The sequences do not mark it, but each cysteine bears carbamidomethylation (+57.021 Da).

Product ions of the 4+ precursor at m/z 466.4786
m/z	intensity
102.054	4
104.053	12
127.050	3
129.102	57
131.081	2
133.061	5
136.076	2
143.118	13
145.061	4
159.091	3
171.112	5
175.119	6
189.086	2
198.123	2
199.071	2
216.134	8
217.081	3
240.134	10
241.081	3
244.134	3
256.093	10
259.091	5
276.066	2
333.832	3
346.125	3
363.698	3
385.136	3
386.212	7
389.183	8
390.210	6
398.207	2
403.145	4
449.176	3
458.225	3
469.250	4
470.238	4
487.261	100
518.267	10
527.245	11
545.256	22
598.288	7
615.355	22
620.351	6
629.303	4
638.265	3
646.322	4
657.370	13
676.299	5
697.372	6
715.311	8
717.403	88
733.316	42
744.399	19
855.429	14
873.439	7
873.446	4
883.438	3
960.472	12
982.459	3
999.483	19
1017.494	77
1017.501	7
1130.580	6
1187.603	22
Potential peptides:
* KAEESMGIGSEEKPGTGR (0.99)
Modifications: none; Backbone bonds with an ion: 12 of 17; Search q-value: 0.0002
Identified fragments: E immonium at 102.054, M immonium at 104.053, internal-GS-H2O at 127.050, internal-GI-CO at 143.118, internal-GS at 145.061, internal-GI at 171.112, y1 at 175.119, internal-ES-CO at 189.086, internal-ES-H2O at 199.071, internal-ES at 217.081, internal-EE-H2O at 241.081, y5²⁺ at 244.134, internal-EE at 259.091, internal-EES at 346.125, y7-H2O²⁺ at 363.698, internal-SMGI at 389.183, y4 at 390.210, internal-GSEE at 403.145, b4 at 458.225, y5-H2O at 469.250, y5-NH3 at 470.238, y5 at 487.261, b5-H2O at 527.245, b5 at 545.256, y6 at 615.355, b6 at 676.299, b7-H2O at 715.311, b7 at 733.316, y7 at 744.399, y8-H2O at 855.429, y8 at 873.439, y9 at 960.472, y10-H2O at 999.483, y10 at 1017.494, y11 at 1130.580, y12 at 1187.603

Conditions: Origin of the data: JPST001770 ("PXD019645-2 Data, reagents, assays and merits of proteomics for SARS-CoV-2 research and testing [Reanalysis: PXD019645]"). Cleaved with trypsin. Data acquired on Orbitrap Fusion Lumos.